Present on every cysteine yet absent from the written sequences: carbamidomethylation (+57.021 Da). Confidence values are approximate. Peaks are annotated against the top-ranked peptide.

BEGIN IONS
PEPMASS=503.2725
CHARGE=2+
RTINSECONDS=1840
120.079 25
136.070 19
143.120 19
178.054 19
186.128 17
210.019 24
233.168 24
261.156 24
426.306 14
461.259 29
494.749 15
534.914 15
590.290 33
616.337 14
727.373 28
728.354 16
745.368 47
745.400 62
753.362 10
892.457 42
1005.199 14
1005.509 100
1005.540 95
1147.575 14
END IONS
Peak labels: 1005.540 precursor | 745.400 b7 | 892.457 y8 | 727.373 b7-18 | 120.079 Imm-F | 261.156 b2 | 233.168 a2 | 728.354 b7-17 | 494.749 precursor-17(2+) | 616.337 y6
Ranking: {"IFEGLQGNK": "very likely"}
Bonds covered: 4 of 8 | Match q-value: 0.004 | Observed mass: 1004.530 Da | Residues the ladder does not order: G4-G7, N8-K9

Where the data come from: enzyme=trypsin.